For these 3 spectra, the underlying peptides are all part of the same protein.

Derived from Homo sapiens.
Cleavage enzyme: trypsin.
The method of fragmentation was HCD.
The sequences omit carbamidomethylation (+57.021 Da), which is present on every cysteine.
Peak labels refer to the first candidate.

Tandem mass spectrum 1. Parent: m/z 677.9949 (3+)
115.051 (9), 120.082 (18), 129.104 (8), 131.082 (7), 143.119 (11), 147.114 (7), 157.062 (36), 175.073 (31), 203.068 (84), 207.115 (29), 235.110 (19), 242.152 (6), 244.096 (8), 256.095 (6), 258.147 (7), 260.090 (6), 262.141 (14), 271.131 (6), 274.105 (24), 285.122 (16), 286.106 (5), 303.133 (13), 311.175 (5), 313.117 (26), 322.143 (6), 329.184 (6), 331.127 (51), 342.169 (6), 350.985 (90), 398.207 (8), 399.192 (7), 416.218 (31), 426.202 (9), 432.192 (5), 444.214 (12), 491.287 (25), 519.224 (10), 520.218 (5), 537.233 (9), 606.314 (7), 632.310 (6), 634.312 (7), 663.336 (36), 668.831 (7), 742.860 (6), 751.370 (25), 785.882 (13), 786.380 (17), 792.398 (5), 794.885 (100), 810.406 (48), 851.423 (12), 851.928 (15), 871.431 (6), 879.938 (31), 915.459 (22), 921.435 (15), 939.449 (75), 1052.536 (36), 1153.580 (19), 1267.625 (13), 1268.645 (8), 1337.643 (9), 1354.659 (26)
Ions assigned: 147.114 (y1 +K), 262.141 (y2 +D), 491.287 (y4 +TK), 606.314 (y5 +D), 663.336 (y6 +G), 810.406 (y7 +F), 939.449 (y8 +E), 1052.536 (y9 +I), 1153.580 (y10 +T), 1267.625 (y11 +N), 634.312 (y11++), 1354.659 (y12 +S), 751.370 (y13++ +F), 794.885 (y14++ +S), 851.423 (y15++ +I), 879.938 (y16++ +G), 915.459 (y17++ +A), 203.068 (b2 +SD), 274.105 (b3 +A), 331.127 (b4 +G), 444.214 (b5 +I), 129.104 (y1-H2O), 792.398 (y7-H2O), 921.435 (y8-H2O), 1337.643 (y12-NH3), 668.831 (y12-H2O++), 742.860 (y13-NH3++), 785.882 (y14-H2O++), 871.431 (y16-NH3++), 256.095 (b3-H2O), 313.117 (b4-H2O), 426.202 (b5-H2O), 175.073 (a2), 303.133 (a4), 416.218 (a5), 207.115 (int SF-CO), 235.110 (int SF), 242.152 (int AGI), 244.096 (int DAG), 258.147 (int GIS), 311.175 (int NTI-H2O), 322.143 (int SFS), 329.184 (int NTI), 120.082 (imm F), 786.380 (y14-H2O++ isotope), 851.928 (y15++ isotope)
Possible sequences:
- SDAGISFSNTIEFGDTKDK: 99%

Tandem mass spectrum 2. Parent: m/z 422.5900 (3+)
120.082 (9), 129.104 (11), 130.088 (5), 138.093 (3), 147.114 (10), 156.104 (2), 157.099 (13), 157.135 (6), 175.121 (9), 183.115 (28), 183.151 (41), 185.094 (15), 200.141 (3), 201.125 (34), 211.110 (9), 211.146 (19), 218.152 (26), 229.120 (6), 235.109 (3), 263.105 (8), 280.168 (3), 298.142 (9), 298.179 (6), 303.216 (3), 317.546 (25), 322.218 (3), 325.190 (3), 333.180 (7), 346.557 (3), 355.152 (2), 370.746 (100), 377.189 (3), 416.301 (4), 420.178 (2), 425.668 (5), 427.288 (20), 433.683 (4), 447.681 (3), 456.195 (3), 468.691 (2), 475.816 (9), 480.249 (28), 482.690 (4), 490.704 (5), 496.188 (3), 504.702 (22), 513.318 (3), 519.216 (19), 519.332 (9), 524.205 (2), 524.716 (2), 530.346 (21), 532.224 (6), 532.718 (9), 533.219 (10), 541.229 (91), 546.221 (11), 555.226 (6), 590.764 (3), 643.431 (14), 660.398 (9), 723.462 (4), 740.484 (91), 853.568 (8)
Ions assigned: 175.121 (y1 +R), 303.216 (y2 +K), 416.301 (y3 +L), 530.346 (y4 +N), 643.431 (y5 +L), 322.218 (y5++), 740.484 (y6 +P), 370.746 (y6++), 853.568 (y7 +L), 427.288 (y7++), 475.816 (y8++ +P), 317.546 (y8+++), 519.332 (y9++ +S), 346.557 (y9+++), 229.120 (b2 +EV), 200.141 (y3-NH3++), 513.318 (y4-NH3), 723.462 (y6-NH3), 211.110 (b2-H2O), 298.142 (b3-H2O), 201.125 (a2), 157.099 (int SP-CO), 183.151 (int PL-CO), 185.094 (int SP), 211.146 (int PL), 280.168 (int SPL-H2O), 298.179 (int SPL), 325.190 (int PLN)
Possible sequences:
- EVSPLPLNLKR: 90%

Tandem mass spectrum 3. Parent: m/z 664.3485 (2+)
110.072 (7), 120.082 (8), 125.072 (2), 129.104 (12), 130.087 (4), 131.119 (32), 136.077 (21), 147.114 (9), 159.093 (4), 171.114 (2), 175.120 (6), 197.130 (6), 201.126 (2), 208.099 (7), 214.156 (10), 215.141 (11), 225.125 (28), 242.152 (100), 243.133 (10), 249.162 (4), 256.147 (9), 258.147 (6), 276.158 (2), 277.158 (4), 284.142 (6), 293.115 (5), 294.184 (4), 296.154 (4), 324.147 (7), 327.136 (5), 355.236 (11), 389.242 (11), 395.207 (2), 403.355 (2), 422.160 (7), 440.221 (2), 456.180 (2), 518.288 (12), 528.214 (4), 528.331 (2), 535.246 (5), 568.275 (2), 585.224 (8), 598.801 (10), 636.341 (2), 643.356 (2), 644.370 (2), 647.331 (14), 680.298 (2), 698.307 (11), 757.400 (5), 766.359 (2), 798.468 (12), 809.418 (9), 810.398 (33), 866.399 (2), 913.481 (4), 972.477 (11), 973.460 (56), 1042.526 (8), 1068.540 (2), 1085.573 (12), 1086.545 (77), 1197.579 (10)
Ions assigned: 147.114 (y1 +K), 276.158 (y2 +E), 389.242 (y3 +L), 518.288 (y4 +E), 647.331 (y5 +Q[Deamidated]), 973.460 (y7 +YY), 1086.545 (y8 +I), 242.152 (b2 +LQ), 355.236 (b3 +I), 129.104 (y1-H2O), 130.087 (y1-NH3), 258.147 (y2-H2O), 1068.540 (y8-H2O), 1197.579 (y9-NH3), 598.801 (y9-H2O++), 225.125 (b2-NH3), 214.156 (a2), 249.162 (int IY-CO), 277.158 (int IY), 293.115 (int YQ[Deamidated]), 327.136 (int YY), 422.160 (int YQ[Deamidated]E), 440.221 (int IYY), 456.180 (int YYQ[Deamidated]), 535.246 (int YQ[Deamidated]EL), 585.224 (int YYQ[Deamidated]E), 136.077 (imm Y)
Possible sequences:
- LQIYYQ[Deamidated]ELEK: 99%

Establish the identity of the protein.
Cytoplasmic dynein 2 heavy chain 1 (DYNC2H1, Q8NCM8).